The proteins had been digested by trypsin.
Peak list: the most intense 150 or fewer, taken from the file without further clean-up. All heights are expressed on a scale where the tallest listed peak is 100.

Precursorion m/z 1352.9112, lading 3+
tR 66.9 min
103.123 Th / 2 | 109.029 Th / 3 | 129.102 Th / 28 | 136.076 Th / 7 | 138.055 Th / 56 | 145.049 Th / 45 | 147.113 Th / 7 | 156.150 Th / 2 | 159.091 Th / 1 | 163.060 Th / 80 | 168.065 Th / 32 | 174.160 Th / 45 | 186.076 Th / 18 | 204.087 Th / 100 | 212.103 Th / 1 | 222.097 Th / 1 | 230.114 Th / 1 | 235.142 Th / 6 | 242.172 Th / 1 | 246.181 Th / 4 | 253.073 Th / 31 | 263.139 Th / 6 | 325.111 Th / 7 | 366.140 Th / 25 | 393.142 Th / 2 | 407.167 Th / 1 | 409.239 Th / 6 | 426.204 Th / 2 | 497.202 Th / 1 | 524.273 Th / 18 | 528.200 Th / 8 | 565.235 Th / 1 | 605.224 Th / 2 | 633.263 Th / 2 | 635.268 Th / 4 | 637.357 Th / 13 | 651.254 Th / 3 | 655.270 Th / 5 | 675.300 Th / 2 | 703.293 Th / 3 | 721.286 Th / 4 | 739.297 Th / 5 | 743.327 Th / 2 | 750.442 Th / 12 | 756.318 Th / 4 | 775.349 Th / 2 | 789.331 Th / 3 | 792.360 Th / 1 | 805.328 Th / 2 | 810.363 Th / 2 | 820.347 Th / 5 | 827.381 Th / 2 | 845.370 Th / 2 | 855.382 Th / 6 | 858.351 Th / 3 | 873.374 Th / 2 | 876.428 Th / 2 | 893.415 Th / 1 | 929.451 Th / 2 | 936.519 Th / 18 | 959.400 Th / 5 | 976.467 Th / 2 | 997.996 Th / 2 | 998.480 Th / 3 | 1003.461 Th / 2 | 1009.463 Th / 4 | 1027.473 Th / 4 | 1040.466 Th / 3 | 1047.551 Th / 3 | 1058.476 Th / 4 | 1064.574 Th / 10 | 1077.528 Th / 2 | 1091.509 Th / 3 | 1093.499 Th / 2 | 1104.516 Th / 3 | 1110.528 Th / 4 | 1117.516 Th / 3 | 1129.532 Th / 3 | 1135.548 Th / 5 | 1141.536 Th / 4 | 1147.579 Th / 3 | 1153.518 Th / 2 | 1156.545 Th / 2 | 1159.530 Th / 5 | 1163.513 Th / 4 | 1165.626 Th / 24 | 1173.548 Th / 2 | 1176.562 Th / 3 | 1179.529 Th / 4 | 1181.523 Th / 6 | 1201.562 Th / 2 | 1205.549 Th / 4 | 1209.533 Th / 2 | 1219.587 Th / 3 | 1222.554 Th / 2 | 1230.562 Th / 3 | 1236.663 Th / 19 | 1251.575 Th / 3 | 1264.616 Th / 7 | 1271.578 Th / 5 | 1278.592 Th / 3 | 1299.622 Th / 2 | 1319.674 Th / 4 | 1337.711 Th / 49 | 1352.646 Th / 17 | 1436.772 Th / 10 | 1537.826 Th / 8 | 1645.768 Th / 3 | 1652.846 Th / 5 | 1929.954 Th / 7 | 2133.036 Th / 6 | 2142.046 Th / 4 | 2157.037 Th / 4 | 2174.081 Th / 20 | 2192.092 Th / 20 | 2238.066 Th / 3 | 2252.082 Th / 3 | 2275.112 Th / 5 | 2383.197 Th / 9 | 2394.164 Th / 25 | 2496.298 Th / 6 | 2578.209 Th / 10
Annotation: 129.102 y_1-H2O, 136.076 Y immonium, 138.055 ox HexNAc fragment, 147.113 y_1, 168.065 ox HexNAc-2H2O, 186.076 ox HexNAc-H2O, 204.087 ox HexNAc, 212.103 int(TQ-H2O), 230.114 int(TQ), 235.142 a_2, 246.181 y_2, 263.139 b_2, 366.140 ox HexHexNAc, 393.142 int(YND), 409.239 y_3, 426.204 b_3, 524.273 y_4, 528.200 ox Hex2HexNAc, 637.357 y_5, 655.270 b_5, 739.297 b_6-NH3, 750.442 y_6, 756.318 b_6, 855.382 b_7, 936.519 y_7, 1009.463 b_9-H2O, 1027.473 b_9, 1047.551 y_8-NH3, 1064.574 y_8, 1165.626 y_9, 1236.663 y_10, 1299.622 Y2^2, 1337.711 y_11, 1436.772 y_12, 1537.826 y_13, 1652.846 y_14, 1929.954 y_16, 2192.092 Y0
Top candidate: YVYN[+1864.6342]DTVTATQWLIDYVK
Estimated probability: 90%
Modified residues: an N-glycan of composition HexNAc2Hex9 on N4
Error: -1.5 ppm
Intensity explained: 52%
Cleavages seen: 16 of 17
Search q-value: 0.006
Neutral mass: 4055.712 Da